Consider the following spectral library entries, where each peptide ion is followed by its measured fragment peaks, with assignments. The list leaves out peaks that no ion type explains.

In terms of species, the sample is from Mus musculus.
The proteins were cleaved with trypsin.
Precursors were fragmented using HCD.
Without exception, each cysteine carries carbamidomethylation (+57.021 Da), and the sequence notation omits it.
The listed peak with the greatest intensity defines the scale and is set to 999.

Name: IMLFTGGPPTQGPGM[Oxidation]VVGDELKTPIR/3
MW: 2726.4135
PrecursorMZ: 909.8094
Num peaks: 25
217.1366 516 a2
235.1434 558 y4-NH3^2+
245.1314 864 b2
358.2151 341 b3
385.2536 194 y3
392.1965 77 int. MLF
486.3001 166 y4
727.4877 97 y6
792.9249 160 y15^2+
793.4246 209 y15^2+ iso1
856.5296 134 y7
955.9987 155 y18^2+
972.5358 360 y19-CH4SO^2+
1001.0366 111 y20-CH4SO^2+
1004.5292 999 y19^2+
1024.5261 115 y20-NH3^2+
1028.5721 315 y9
1033.0382 263 y20^2+
1061.5516 357 y21^2+
1080.0765 180 y22-CH4SO^2+
1112.0759 439 y22^2+
1127.6406 187 y10
1185.6023 229 y23^2+
1242.1520 143 y24^2+
1584.8395 166 y15
Match confidence: confident

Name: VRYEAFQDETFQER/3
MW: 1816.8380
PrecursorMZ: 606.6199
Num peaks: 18
136.0757 999 imm Y
175.1190 662 y1
301.1545 407 b5-H2O^2+
304.1613 137 y2
432.2182 242 y3
548.2827 336 b4
579.2890 526 y4
591.3209 123 a5
619.3194 856 b5
680.3364 547 y5
738.3900 261 a6
766.3866 653 b6
791.3630 133 y6-H2O
809.3837 370 y6
894.4467 172 b7
924.4047 575 y7
1009.4772 173 b8
1035.4329 146 y8-NH3
Match confidence: confident

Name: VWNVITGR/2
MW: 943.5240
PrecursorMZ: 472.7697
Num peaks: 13
72.0816 330 imm V
74.0609 61 imm T
86.0970 999 imm L/I
87.0559 108 imm N
159.0916 349 imm W
175.1191 156 y1
258.1615 203 a2
286.1556 178 b2
333.1873 128 y3
400.1973 79 b3
446.2726 257 y4
545.3360 170 y5
659.3840 357 y6
Match confidence: confident

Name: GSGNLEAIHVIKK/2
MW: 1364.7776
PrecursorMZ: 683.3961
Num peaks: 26
110.0716 499 imm H
129.1023 999 y1-H2O
130.0862 428 y1-NH3
145.0602 95 b2
147.1126 466 y1
257.1974 57 y2-H2O
275.2079 252 y2
316.1243 153 b4
350.2195 68 int. IHV
388.2912 149 y3
401.2131 134 a5
412.1824 56 b5-NH3
421.2557 60 int. AIHV
429.2047 90 b5
487.3607 100 y4
541.2241 79 b6-NH3
611.3724 81 y11^2+
624.4157 211 y5
674.8818 194 p-NH3^2+
737.4979 106 y6
808.5366 285 y7
879.4326 94 b9
937.5852 409 y8
978.5032 79 b10
1050.6641 97 y9
1091.5861 77 b11
Match confidence: confident